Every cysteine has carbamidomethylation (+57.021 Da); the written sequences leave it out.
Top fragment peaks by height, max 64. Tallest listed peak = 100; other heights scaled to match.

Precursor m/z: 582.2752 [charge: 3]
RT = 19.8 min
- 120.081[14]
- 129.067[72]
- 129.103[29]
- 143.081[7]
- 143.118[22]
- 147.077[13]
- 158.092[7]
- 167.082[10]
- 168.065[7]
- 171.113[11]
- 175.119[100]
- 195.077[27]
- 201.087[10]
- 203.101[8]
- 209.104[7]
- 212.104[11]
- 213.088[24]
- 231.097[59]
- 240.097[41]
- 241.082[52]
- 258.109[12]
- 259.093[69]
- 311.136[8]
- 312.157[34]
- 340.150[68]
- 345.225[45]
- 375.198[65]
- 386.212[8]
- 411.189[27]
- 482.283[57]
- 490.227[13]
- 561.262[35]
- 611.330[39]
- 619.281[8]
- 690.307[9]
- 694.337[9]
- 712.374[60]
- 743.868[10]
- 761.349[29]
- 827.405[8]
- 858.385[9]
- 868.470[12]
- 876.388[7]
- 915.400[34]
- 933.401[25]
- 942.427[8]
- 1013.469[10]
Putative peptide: EEVAAQRAEAEADAER
Assignment confidence: confident, 99%
Modifications: none | Theoretical neutral mass: 1743.8024 Da | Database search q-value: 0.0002 | Neutral mass: 1743.804 Da | Residues the ladder does not order: A4-E9, A14-E15
Peak identities:
- 120.081[14] ?
- 129.067[72] ?
- 129.103[29] ?
- 143.081[7] internal-AA
- 143.118[22] internal-VA-CO
- 147.077[13] ?
- 158.092[7] y1-NH3
- 167.082[10] ?
- 168.065[7] ?
- 171.113[11] internal-VA
- 175.119[100] y1
- 195.077[27] ?
- 201.087[10] internal-AE
- 203.101[8] ?
- 209.104[7] ?
- 212.104[11] ?
- 213.088[24] ?
- 231.097[59] a2
- 240.097[41] ?
- 241.082[52] b2-H2O
- 258.109[12] ?
- 259.093[69] b2
- 311.136[8] ?
- 312.157[34] ?
- 340.150[68] b3-H2O
- 345.225[45] ?
- 375.198[65] y3
- 386.212[8] ?
- 411.189[27] b4-H2O
- 482.283[57] ?
- 490.227[13] y4
- 561.262[35] y5
- 611.330[39] ?
- 619.281[8] ?
- 690.307[9] y6
- 694.337[9] y13++
- 712.374[60] ?
- 743.868[10] y14++
- 761.349[29] y7
- 827.405[8] ?
- 858.385[9] ?
- 868.470[12] ?
- 876.388[7] ?
- 915.400[34] ?
- 933.401[25] ?
- 942.427[8] ?
- 1013.469[10] ?
Likely interfering peptide: EQAERFDGVTEHAVR (3+, m/z 581.95): 258.109 is b2; 345.225 is y3; 482.283 is y4; 611.330 is y5; 712.374 is y6; 868.470 is y8; 876.388 is b7

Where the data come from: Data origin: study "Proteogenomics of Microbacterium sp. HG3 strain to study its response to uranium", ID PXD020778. The sample material stems from Microbacterium sp. The sample: strain: HG3. Protein cleavage by trypsin. The spectra were recorded on Q Exactive HF.